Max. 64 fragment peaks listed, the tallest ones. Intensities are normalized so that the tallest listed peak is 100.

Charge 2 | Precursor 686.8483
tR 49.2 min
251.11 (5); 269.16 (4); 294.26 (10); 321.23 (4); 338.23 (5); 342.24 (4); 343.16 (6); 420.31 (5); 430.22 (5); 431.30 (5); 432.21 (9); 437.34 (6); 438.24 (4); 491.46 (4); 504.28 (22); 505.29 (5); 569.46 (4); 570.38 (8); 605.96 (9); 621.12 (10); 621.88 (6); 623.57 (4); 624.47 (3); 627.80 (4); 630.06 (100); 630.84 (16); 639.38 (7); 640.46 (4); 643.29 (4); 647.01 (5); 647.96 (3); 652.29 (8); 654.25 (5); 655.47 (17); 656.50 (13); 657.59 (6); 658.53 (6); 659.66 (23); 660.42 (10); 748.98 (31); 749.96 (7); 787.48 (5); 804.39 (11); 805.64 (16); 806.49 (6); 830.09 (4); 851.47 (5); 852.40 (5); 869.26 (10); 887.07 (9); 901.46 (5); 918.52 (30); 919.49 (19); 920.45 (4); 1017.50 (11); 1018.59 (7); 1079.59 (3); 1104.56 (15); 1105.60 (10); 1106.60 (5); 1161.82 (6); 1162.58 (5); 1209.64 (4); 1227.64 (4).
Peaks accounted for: 251.11 b3-18, 269.16 b3, 294.26 y2, 338.23 b4-18, 504.28 y4, 505.29 y4+i, 630.06 y11(2+), 804.39 y6, 851.47 b8-18, 852.40 b8-17, 869.26 b8, 901.46 y7-17, 918.52 y7, 919.49 y7+i, 1017.50 y8, 1018.59 y8+i, 1079.59 b10, 1104.56 y9, 1105.60 y9+i
Peptide call: NPGSVNQD[Carbamidomethyl]PIFK 0.70
Precursor neutral mass: 1371.682 Da

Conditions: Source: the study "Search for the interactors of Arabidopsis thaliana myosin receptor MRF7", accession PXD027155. Organism: Arabidopsis thaliana. Experimental condition: strain: Col-0; material: whole seedlings; genotype: wild type; treatment: GFP-Trap pull-down; time: 2 weeks; medium: half-strength MS agar; extract: GFP-Trap co-immunoprecipitate, in-gel trypsin digest. Enzymatic digestion was performed using trypsin. Which instrument and fragmentation? LTQ Orbitrap Velos and CID. The fragment scans are low resolution (about ±0.5 m/z).